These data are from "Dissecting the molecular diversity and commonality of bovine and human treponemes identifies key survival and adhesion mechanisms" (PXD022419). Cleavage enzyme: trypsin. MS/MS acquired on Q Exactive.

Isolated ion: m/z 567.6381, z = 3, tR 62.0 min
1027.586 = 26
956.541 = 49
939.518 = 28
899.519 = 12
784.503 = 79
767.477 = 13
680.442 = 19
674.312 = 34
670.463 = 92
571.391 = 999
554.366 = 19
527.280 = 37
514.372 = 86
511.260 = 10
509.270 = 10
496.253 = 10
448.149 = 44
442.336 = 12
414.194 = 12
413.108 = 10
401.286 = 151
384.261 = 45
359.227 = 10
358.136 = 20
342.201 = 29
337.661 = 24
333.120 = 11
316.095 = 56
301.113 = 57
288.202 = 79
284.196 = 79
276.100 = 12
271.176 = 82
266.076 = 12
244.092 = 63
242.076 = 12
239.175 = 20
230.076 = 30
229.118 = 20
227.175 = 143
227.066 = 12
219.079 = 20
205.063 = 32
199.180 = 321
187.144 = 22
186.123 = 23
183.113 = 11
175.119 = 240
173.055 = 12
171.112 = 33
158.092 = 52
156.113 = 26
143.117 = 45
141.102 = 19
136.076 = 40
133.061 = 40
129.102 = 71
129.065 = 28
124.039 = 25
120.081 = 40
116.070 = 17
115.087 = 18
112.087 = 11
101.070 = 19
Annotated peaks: y5 = 571.391, a2 = 199.180, y1 = 175.119, y3 = 401.286, b2 = 227.175, y6 = 670.463, y4 = 514.372, y2-NH3 = 271.176, y7 = 784.503, GLL internal = 284.196, y2 = 288.202, DQ internal = 244.092, DQG internal = 301.113, y1-NH3 = 158.092, y9 = 956.541, GL-CO internal = 143.117, y3-NH3 = 384.261, DQGM(ox) internal = 448.149, b5 = 527.280, b6 = 674.312, GL internal = 171.112, GM(ox) internal = 205.063, DN internal = 230.076, b3 = 342.201, y9-NH3 = 939.518, AG internal = 129.065, y10 = 1027.586, LD internal = 229.118, AGDN internal = 358.136, M(ox)A internal = 219.079, y5-NH3 = 554.366, imm(Q) = 101.070, y7-NH3 = 767.477, GM(ox)A internal = 276.100, GD internal = 173.055, LDQG internal = 414.194, QGM(ox) internal = 333.120, imm(R-NH3) = 112.087, b5-H2O = 509.270
Top hit: LLDQGM(ox)AGDNVGLLLR 0.99
Calculated mass: 1699.8927 Da; Share of listed intensity explained: 85%; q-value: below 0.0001